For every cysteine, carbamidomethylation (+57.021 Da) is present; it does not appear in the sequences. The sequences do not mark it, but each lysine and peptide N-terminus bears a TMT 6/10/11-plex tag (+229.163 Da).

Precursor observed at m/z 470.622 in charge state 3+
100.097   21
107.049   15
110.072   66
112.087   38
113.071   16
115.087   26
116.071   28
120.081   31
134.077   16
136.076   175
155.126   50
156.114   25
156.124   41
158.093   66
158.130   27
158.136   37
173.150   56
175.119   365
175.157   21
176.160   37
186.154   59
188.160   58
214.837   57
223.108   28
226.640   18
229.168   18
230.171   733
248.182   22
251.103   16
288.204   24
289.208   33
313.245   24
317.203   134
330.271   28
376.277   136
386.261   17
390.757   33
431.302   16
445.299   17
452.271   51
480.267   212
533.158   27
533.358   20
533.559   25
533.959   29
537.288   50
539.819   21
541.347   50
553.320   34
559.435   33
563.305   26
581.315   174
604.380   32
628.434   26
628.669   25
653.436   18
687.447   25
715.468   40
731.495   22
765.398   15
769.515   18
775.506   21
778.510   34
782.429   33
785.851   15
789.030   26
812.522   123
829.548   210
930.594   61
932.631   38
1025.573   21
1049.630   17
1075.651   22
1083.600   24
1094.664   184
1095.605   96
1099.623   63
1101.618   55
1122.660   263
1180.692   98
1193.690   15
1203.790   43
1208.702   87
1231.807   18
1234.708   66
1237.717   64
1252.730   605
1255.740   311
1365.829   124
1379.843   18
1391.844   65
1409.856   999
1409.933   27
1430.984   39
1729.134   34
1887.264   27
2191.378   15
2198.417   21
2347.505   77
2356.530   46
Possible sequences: {"SYTPSKIR": "high"}
Mods: only the fixed ones; Chemical formula: C58[13C]8H110N14[15N]2O17; Monoisotopic mass: 1408.8444 Da; Explained intensity: 52%; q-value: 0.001; Species: Homo sapiens; Stretches of unproven order: P4-S5
Matched peaks: 112.087 -> imm(R-NH3), 136.076 -> imm(Y), 158.093 -> y1-NH3, 175.119 -> y1, 230.171 -> tag ion, 288.204 -> y2, 289.208 -> a1, 317.203 -> b1, 452.271 -> a2, 480.267 -> b2, 553.320 -> a3, 563.305 -> b3-H2O, 581.315 -> b3, 628.434 -> y3-NH3, 715.468 -> y4-NH3, 765.398 -> b5, 812.522 -> y5-NH3, 829.548 -> y5, 930.594 -> y6, 1075.651 -> y7-H2O, 1094.664 -> a6, 1122.660 -> b6, 1409.856 -> precursor

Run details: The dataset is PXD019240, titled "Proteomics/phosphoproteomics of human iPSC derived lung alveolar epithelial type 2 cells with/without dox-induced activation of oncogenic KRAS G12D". Sample: Homo sapiens. Recorded for this sample: strain: iPSC line with NKX2-1 GFP and SFTPC tdTomato reporters; material: iPSC-derived alveolar epithelial type 2 cells; genotype: doxycycline-inducible KRAS G12D in AAVS1; extract: whole proteome; tmt mix: doxycycline vs vehicle. Proteins were digested with trypsin. Run on Q Exactive HF-X. Charge deconvolution was applied to those fragments whose charge was readable.